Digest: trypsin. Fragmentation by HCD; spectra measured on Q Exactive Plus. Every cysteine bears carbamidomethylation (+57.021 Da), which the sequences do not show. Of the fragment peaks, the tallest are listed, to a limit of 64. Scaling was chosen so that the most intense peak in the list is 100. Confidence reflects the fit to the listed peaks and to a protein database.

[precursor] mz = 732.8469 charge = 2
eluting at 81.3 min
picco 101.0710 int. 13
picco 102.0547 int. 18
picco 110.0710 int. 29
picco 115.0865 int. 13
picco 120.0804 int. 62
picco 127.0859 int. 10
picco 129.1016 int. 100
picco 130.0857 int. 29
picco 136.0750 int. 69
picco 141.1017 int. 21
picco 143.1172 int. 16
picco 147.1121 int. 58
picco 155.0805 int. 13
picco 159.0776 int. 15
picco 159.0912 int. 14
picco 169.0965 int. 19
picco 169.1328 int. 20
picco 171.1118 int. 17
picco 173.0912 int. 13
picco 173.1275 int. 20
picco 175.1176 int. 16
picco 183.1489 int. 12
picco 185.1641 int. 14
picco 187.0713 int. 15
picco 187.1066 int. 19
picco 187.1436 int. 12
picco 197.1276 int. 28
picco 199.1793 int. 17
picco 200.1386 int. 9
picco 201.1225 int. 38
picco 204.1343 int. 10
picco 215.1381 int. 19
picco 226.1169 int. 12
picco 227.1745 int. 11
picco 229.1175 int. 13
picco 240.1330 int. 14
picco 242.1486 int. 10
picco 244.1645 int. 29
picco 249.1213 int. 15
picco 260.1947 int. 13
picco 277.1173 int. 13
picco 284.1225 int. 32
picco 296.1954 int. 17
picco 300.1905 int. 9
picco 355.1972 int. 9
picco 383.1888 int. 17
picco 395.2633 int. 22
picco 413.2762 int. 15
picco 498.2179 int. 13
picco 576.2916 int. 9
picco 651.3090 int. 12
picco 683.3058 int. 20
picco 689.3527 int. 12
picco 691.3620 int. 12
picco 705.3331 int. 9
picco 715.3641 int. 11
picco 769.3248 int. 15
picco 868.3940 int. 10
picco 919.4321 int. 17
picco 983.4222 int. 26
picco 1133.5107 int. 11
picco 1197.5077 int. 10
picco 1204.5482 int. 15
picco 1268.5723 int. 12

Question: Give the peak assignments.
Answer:
147.1121,y1 +K
244.1645,y2 +P
769.3248,y6
868.3940,y7 +V
983.4222,y8 +D
1197.5077,y10 +DV
1268.5723,y11 +A
683.3058,y12^2+ +P
197.1276,b2 +VP
383.1888,b4 +AD
129.1016,y1-H2O
130.0857,y1-NH3
705.3331,y6-CH4SO
1133.5107,y10-CH4SO
1204.5482,y11-CH4SO
651.3090,y12-CH4SO^2+
169.1328,a2
355.1972,a4
284.1225,int. PAD
498.2179,int. PADVD
120.0804,Imm-F

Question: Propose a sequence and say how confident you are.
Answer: VPADVDVFM[+15.9949]CAPK
Assignment confidence: 99%